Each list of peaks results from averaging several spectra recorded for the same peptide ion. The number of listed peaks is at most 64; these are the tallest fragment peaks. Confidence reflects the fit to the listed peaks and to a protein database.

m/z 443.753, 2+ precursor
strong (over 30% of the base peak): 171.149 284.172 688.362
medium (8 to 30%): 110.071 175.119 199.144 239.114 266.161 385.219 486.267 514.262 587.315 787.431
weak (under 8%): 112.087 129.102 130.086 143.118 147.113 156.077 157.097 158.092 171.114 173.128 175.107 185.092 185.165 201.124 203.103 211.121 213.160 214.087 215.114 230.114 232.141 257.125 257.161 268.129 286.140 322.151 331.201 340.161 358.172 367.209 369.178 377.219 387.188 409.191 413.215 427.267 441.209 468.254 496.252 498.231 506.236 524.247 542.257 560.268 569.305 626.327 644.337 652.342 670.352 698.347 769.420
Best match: VVTTTTHK 99%
Modified residues: none
Chemical formula: C38H67N11O13
Calculated mass: 885.4920 Da
Share of listed intensity explained: 72%
Bond coverage: 7 of 7
Organism: Escherichia coli
Residues the ladder does not order: none
Fragment assignments: 147.113 y1; 284.172 y2; 385.219 y3; 486.267 y4; 587.315 y5; 688.362 y6; 787.431 y7; 199.144 b2; 129.102 y1-H2O; 130.086 y1-NH3; 266.161 y2-H2O; 367.209 y3-H2O; 468.254 y4-H2O; 569.305 y5-H2O; 670.352 y6-H2O; 769.420 y7-H2O; 171.149 a2; 173.128 int(VT-CO); 175.107 int(TT-CO); 185.092 int(TT-H2O); 201.124 int(VT); 203.103 int(TT); 211.121 int(TH-CO); 239.114 int(TH); 322.151 int(TTH-H2O); 340.161 int(TTH); 441.209 int(TTTH); 110.071 Imm-H

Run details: The biological source of the sample is Escherichia coli. Method used for fragmentation: HCD.